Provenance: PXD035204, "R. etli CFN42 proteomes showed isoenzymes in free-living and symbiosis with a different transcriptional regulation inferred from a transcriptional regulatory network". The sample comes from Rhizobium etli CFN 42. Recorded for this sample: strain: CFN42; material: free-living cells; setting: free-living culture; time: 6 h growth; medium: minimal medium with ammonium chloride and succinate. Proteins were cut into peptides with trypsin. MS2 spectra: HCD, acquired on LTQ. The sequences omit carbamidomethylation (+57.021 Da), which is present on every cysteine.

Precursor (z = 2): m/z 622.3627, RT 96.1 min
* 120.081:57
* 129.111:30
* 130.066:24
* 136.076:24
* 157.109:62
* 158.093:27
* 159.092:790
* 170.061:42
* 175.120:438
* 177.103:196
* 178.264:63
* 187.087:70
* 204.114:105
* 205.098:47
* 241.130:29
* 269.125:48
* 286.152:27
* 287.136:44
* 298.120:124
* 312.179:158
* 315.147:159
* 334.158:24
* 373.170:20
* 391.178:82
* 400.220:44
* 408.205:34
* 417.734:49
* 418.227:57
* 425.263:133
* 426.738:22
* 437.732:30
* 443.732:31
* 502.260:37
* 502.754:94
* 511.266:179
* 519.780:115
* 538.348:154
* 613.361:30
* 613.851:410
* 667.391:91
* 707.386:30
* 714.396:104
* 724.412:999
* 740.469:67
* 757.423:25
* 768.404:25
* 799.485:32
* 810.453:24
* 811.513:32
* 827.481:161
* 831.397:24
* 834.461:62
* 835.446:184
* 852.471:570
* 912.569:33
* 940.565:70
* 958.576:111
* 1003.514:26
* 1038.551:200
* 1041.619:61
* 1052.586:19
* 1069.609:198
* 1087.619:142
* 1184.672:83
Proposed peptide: REFAPLIIER
Probability correct: 0.99
Mods: none
Molecular formula: C57H94N16O15
Calculated mass: 1242.7085 Da
Mass error: +1.9 ppm
Bond coverage: 8 of 9
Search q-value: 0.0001
Source protein: ATP synthase gamma chain (atpG, Q2K3G9)
Organism: Rhizobium etli
Observed mass: 1242.711 Da
Marked peaks:
imm. F: 120.081
y1-H2O: 157.109
y1-NH3: 158.093
y1: 175.120
b2-NH3: 269.125
b2: 286.152
y2-NH3: 287.136
y3-NH3: 400.220
precursor-H2O++: 613.361
precursor-NH3++: 613.851
b6: 714.396
y6: 740.469
a7: 799.485
b7-NH3: 810.453
y7: 811.513
b7: 827.481
a8: 912.569
b8: 940.565
y8: 958.576
a9: 1041.619
b9-NH3: 1052.586
b9: 1069.609
y9: 1087.619
Likely also present: GFWQGEIIHR, 2+, precursor 621.82. Ions: b2 205.098, y2 312.179, b3 391.178, y3 425.263, y4 538.348, y5 667.391, y6 724.412, y7 852.471, y8 1038.551